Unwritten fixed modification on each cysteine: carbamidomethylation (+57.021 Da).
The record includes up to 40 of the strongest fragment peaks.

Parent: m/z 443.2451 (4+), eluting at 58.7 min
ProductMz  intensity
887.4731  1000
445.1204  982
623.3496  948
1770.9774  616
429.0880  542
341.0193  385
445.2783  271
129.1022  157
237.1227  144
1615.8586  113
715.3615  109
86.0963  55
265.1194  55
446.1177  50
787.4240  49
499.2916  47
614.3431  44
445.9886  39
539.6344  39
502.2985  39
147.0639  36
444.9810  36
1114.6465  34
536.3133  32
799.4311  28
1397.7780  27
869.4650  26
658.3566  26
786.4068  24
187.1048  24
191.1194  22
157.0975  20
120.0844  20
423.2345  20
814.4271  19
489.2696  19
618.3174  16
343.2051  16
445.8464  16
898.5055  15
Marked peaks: 489.2696: y4, 618.3174: y5 +E, 814.4271: y7 +VP, 614.3431: y11 2+, 343.2051: b3 +DVK, 715.3615: b7, 129.1022: y1-H2O, 187.1048: a2, 86.0963: immonium L/I
Best candidate: DVKLSGDLKVPEDQVK
Conf.: high
Mods: none | Molecular formula: C77H132N20O27 | Cleavages seen: 6 of 15 | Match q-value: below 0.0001 | Measured neutral mass: 1768.951 Da

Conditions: Derived from Pseudomonas fluorescens. The proteins were cleaved with trypsin. The instrument in this experiment was TripleTOF 6600.